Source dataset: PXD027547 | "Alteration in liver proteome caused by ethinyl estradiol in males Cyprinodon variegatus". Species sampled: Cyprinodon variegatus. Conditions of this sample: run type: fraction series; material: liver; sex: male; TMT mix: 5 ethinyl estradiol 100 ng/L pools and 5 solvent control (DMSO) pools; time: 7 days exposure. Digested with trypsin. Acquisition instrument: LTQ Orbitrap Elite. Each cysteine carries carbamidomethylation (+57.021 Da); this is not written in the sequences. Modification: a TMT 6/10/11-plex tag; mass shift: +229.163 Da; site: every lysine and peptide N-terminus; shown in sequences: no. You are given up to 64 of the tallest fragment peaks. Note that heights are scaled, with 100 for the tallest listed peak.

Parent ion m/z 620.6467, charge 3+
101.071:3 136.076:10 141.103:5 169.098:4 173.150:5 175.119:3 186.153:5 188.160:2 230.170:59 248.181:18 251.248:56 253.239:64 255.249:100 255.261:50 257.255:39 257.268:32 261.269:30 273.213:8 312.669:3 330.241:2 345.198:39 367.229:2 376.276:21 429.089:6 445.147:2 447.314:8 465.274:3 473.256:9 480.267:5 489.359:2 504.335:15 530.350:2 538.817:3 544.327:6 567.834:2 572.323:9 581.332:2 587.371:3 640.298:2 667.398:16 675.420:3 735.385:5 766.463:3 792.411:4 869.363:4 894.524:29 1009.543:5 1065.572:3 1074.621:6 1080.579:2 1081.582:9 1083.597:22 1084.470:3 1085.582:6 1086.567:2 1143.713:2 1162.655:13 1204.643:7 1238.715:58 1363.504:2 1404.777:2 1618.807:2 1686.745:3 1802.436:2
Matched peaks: 230.170: tag ion, 376.276: y1, 136.076: imm Y, 480.267: b2, 869.363: b5, 1084.470: b7, 101.071: imm Q, 675.420: y4, 489.359: y2, 640.298: b3
Likeliest peptide: SYCNDQSTGEIK 90%
Calculated monoisotopic mass: 1858.9137 Da; Precursor mass error: +2.5 ppm; Intensity explained: 13%; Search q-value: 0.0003; Protein match: Hypoxanthine phosphoribosyltransferase (A0A3Q2G286); Residues: 104-115; Order taken from the database: S1-Y2, N4-D5, Q6-S7, G9-E10